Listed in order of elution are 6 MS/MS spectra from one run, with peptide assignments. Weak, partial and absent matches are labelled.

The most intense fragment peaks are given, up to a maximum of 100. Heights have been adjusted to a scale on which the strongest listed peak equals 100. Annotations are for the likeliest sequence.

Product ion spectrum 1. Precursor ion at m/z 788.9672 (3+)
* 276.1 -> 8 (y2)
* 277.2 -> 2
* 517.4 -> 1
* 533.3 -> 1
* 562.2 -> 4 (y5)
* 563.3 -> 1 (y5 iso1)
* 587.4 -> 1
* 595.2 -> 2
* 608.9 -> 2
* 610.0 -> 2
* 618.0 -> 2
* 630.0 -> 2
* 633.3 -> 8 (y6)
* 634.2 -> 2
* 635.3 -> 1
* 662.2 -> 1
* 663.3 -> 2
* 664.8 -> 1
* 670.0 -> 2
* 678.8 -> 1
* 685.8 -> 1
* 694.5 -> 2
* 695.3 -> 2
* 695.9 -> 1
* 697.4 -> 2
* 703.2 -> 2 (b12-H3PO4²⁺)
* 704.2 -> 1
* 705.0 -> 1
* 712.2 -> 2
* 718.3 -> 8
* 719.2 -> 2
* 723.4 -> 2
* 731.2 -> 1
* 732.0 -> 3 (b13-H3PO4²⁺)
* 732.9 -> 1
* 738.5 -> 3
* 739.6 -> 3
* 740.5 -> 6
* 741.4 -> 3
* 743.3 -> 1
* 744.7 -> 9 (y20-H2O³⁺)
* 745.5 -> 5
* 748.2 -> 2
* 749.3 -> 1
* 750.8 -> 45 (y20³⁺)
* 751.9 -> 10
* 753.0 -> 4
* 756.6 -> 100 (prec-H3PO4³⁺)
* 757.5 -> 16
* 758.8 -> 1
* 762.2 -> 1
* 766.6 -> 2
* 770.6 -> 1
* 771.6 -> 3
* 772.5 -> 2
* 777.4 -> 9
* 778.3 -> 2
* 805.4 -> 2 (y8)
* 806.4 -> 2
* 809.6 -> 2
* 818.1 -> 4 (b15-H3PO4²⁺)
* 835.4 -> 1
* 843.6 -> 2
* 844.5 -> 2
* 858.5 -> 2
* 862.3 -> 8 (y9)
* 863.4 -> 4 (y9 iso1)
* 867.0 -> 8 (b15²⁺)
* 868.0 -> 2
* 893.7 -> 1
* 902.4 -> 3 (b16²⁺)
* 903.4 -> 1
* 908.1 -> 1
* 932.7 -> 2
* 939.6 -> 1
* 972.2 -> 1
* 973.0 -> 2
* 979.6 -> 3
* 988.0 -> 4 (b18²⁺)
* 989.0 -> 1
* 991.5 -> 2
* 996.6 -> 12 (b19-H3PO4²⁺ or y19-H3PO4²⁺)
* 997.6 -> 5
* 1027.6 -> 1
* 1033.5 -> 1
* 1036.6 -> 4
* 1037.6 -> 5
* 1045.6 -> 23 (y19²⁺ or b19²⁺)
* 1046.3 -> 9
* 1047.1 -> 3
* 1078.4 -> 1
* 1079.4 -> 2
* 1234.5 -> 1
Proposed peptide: DC(cam)KEEENKS(ph)SSEGGDAGNDTR
Assignment confidence: about even
Other possibilities: DC(cam)KEEENKSS(ph)SEGGDAGNDTR [about even]; DC(cam)KEEENKSSS(ph)EGGDAGNDTR [less likely]
Localization is not certain.
Protein match: Hepatoma-derived growth factor-related protein 3 (Hdgfl3, Q9JMG7); Residues: 169-189; Protein's organism: Mus musculus

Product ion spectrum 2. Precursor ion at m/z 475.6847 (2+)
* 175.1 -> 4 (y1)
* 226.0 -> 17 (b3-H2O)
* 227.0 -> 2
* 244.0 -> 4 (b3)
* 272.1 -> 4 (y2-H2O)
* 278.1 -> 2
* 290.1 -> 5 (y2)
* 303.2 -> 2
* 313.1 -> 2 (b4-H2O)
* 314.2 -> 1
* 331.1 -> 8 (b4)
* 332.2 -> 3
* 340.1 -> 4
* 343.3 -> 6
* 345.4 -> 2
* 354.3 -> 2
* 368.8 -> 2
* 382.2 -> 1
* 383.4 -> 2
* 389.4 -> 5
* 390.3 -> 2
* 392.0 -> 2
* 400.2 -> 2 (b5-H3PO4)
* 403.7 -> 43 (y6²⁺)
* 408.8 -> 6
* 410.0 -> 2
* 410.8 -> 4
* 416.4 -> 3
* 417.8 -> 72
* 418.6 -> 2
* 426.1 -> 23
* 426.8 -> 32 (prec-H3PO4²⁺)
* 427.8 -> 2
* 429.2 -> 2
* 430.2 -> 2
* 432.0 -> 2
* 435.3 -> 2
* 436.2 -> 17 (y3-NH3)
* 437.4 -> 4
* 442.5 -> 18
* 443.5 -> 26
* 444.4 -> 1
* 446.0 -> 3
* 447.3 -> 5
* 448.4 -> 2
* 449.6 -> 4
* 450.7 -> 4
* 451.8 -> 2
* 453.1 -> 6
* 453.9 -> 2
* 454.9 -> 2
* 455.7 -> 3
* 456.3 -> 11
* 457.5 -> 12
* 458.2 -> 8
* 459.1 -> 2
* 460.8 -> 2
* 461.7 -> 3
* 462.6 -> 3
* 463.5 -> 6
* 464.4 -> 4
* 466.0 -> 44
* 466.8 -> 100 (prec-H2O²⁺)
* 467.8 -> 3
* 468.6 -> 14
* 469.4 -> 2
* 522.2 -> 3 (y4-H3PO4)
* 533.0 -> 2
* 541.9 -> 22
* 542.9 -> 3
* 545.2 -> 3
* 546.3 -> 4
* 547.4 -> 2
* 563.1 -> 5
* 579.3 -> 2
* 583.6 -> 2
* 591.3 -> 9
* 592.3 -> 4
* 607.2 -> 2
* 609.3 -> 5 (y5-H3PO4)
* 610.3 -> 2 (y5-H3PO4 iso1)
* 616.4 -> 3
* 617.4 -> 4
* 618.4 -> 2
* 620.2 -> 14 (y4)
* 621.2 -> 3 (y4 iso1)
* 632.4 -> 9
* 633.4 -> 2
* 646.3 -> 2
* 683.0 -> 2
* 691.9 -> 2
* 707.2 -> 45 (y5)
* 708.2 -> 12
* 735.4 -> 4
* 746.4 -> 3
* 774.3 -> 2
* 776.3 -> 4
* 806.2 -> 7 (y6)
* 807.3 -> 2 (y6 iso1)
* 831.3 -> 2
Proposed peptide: GSVSS(ph)YDR
Assignment confidence: almost certain
Other possibilities: n/a
Chemical formula: C35H56N11O18P; Bonds covered: 5 of 7; Protein match: Protein kinase C and casein kinase substrate in neurons protein 1 (Pacsin1, Q61644); Residues: 342-349; Protein's organism: Mus musculus

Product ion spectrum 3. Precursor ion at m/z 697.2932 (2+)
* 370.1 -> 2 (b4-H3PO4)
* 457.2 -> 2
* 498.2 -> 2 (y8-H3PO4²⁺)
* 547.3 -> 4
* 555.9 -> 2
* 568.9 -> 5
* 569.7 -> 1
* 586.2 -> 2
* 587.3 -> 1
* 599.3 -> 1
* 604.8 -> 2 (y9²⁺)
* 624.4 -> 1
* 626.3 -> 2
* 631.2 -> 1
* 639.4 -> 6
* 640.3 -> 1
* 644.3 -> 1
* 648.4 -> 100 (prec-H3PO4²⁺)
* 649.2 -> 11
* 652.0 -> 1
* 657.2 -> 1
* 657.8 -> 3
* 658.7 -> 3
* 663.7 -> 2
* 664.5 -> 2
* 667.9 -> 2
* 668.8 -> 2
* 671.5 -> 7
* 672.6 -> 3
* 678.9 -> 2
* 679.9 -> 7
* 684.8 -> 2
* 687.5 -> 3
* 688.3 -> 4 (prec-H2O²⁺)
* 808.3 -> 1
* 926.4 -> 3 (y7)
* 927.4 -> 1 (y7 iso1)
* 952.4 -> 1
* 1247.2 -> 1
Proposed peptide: GQDS(ph)PSREFYK
Assignment confidence: almost certain
Other possibilities: n/a
Chemical formula: C57H85N16O23P; Bonds covered: 2 of 10; Protein match: Protocadherin gamma-C5 (Pcdhgc5, Q91XW9); Residues: 733-743; Protein's organism: Mus musculus

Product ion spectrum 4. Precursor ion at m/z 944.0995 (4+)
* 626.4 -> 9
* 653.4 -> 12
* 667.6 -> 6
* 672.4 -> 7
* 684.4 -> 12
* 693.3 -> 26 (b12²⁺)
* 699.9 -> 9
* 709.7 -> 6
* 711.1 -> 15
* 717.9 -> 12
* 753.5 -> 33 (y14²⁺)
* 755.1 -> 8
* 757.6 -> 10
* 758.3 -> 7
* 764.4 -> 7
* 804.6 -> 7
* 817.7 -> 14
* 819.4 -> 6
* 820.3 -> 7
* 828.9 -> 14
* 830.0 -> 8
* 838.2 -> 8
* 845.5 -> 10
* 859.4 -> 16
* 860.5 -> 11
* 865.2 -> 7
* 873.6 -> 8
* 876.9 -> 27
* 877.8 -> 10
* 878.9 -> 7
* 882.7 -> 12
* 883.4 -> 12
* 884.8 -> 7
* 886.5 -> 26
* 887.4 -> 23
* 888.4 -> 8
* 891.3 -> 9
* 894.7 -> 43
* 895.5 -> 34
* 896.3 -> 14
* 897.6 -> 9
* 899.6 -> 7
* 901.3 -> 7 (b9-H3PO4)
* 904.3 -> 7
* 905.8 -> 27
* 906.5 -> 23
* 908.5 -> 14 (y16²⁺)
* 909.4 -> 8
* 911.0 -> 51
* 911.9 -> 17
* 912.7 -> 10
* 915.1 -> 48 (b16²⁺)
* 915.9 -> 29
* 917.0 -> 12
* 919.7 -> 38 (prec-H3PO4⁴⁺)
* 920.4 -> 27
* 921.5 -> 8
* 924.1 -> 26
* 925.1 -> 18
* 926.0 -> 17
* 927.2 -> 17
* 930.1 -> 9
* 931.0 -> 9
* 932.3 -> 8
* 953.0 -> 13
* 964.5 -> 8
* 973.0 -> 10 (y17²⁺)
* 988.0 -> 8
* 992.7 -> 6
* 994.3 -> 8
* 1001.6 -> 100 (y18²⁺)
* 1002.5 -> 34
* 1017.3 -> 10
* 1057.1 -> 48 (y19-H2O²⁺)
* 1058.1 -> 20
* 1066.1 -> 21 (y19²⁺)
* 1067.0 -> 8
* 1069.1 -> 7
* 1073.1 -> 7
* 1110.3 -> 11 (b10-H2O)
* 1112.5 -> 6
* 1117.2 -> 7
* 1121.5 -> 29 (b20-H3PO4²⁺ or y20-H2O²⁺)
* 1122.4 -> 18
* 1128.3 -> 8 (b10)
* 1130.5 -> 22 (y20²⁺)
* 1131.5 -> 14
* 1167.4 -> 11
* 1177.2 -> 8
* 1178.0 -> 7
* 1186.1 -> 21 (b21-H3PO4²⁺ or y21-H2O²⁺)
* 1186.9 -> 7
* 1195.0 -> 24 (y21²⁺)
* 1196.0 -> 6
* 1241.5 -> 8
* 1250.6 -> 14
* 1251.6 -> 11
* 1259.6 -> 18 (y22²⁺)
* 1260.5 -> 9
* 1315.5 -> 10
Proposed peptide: EGSS(ph)EKDEGEQEEEEGET(ph)EAEGEGEEAEAKEEK
Assignment confidence: about even
Other possibilities: EGS(ph)SEKDEGEQEEEEGET(ph)EAEGEGEEAEAKEEK [about even]
Localization is not certain.
Protein match: Neurofilament medium polypeptide (Nefm, P08553); Residues: 548-580; Protein's organism: Mus musculus

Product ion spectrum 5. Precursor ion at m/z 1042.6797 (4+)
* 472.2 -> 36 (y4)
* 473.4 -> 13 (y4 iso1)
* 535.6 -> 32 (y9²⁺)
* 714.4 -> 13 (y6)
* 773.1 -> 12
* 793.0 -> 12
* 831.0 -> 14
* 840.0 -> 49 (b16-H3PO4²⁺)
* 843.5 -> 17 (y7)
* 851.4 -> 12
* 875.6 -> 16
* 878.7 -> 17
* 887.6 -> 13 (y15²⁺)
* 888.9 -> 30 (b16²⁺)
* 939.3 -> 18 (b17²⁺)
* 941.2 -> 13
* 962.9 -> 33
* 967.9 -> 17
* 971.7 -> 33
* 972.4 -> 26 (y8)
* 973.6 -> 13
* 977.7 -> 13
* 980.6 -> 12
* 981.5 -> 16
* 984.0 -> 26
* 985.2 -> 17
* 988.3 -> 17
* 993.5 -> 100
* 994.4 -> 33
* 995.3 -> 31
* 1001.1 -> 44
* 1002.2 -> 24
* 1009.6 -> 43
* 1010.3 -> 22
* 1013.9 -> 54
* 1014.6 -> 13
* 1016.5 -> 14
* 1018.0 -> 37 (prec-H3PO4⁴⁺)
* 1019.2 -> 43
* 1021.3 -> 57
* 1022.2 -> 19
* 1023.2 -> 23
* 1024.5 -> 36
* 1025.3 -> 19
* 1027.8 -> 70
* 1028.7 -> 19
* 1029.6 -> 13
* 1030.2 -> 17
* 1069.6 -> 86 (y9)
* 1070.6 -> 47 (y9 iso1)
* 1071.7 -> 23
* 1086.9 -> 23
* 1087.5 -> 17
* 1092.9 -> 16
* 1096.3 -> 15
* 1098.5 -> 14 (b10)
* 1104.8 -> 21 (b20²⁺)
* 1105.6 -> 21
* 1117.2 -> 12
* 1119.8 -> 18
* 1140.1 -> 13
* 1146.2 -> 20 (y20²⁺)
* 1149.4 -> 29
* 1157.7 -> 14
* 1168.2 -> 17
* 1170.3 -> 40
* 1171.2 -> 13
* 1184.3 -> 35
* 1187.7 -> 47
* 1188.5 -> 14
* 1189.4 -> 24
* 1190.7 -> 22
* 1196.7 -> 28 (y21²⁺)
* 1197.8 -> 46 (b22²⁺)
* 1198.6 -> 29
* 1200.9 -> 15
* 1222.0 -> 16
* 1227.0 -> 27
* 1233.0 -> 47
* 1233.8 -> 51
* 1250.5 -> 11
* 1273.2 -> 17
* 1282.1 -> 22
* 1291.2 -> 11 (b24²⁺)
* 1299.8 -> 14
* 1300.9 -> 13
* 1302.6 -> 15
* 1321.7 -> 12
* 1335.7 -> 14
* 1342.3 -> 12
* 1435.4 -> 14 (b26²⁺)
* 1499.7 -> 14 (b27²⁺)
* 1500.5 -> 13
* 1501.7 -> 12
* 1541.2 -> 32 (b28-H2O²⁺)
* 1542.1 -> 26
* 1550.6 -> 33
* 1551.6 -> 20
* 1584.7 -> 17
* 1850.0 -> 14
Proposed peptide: ETEVS(ph)KGSAES(ph)PDEGITTTEGEGEC(cam)EQTPEELEPVEK
Assignment confidence: less likely
Other possibilities: ETEVSKGS(ph)AES(ph)PDEGITTTEGEGEC(cam)EQTPEELEPVEK [less likely]; ET(ph)EVSKGSAES(ph)PDEGITTTEGEGEC(cam)EQTPEELEPVEK [less likely]; ETEVSKGSAES(ph)PDEGIT(ph)TTEGEGEC(cam)EQTPEELEPVEK [less likely]
Localization is not certain.

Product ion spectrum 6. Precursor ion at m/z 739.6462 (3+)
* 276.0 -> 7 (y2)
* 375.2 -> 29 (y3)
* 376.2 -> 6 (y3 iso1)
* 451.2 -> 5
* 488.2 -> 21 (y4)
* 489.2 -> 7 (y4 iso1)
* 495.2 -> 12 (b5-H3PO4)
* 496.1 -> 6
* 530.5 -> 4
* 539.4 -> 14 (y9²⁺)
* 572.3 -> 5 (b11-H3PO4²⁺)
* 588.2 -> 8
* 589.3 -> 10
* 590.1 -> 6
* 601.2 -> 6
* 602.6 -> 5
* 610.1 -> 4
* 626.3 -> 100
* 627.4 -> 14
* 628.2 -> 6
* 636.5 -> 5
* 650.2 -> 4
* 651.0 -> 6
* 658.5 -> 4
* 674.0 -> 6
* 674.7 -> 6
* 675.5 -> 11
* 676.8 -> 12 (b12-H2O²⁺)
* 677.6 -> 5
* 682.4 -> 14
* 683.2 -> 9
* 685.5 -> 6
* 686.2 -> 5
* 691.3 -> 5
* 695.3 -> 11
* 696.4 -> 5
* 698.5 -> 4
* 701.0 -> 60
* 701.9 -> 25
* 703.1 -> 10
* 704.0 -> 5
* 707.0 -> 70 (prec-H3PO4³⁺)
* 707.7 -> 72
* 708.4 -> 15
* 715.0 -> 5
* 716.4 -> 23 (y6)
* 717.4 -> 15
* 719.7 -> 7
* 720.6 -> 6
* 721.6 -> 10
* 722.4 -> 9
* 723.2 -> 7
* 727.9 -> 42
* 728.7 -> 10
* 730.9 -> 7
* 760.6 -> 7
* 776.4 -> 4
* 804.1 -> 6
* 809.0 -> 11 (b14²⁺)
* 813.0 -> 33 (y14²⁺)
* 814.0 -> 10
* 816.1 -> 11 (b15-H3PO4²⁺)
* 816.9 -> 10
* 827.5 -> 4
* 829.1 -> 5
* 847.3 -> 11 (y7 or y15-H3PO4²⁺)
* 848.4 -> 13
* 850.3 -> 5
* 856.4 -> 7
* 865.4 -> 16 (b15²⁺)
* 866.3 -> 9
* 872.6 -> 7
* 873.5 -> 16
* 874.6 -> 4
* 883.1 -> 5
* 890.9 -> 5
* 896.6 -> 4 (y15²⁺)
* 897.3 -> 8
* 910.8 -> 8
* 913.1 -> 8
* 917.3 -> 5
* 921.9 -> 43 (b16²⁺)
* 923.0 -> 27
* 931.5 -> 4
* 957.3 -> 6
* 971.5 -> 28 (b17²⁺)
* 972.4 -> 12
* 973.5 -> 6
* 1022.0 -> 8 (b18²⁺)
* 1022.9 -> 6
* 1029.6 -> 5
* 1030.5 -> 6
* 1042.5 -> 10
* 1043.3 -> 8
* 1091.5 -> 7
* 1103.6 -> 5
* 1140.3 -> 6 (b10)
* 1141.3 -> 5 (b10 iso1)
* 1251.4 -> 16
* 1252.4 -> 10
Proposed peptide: (pyro)-QSLNS(ph)PS(ph)PGETEMDLLVTR
Assignment confidence: more likely than not
Other possibilities: (pyro)-QS(ph)LNSPS(ph)PGETEMDLLVTR [less likely]
Localization is not certain.

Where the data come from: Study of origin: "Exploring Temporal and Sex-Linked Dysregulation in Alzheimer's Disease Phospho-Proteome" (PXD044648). The sample was taken from Mus musculus. Hippocampus lysed in 2% SDS with protease/phosphatase inhibitors, FASP digestion with LysC/trypsin, C18 desalting, TiO2 phosphopeptide enrichment; 300 ng injected, randomized; NanoAcquity UPLC with Orbitrap Elite LC-MS/MS. Sample conditions: material: hippocampus; time: 9 months of age; extract: TiO2-enriched phosphopeptides. Proteins were subjected to digestion with trypsin. The instrument was LTQ Orbitrap Elite, and the fragmentation method was CID. Low-resolution MS/MS; allow 0.5 m/z on fragment masses.